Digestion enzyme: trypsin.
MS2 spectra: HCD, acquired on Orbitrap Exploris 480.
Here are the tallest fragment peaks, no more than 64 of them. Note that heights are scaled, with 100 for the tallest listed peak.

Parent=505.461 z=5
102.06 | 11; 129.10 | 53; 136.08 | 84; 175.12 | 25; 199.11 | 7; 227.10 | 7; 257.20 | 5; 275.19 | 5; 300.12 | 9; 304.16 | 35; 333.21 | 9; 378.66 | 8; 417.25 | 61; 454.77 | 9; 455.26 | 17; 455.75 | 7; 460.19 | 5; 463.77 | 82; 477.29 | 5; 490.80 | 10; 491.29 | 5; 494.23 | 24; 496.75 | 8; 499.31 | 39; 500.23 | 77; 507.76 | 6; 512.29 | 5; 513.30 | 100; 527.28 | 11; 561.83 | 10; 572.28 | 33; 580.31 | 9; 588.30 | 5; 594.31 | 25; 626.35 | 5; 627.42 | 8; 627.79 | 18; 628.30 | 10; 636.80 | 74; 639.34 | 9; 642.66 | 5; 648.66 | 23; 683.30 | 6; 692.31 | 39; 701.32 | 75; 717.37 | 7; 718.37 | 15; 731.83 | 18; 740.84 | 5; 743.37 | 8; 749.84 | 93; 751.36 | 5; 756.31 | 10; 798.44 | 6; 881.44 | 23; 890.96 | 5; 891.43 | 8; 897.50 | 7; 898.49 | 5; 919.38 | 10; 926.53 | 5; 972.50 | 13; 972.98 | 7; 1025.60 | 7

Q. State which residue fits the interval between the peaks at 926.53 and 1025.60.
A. The gap equals 99.07 and corresponds to valine (V), which has a residue mass of 99.07.

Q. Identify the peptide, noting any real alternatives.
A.
- KKEIKPSDVPEEERDYYLER (prob. 0.99)

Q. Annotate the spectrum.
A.
- imm(E), 102.06
- b2++, 129.10
- imm(Y), 136.08
- y1, 175.12
- internal PE-CO, 199.11
- internal PE, 227.10
- b2, 257.20
- internal PSD, 300.12
- y2, 304.16
- y3, 417.25
- b8-H2O++, 454.77
- b8-NH3++, 455.26
- b8++, 463.77
- y11+++, 500.23
- y7++, 507.76
- b9++, 513.30
- b10++, 561.83
- y8++, 572.28
- y4, 580.31
- b15+++, 594.31
- b11++, 626.35
- b5, 627.42
- y9-H2O++, 627.79
- y9++, 636.80
- b16+++, 648.66
- y10-H2O++, 692.31
- y10++, 701.32
- y11-H2O++, 740.84
- y5, 743.37
- y11++, 749.84
- internal PEEERD, 756.31
- b15++, 890.96
- b8, 926.53
- b16++, 972.50
- b9, 1025.60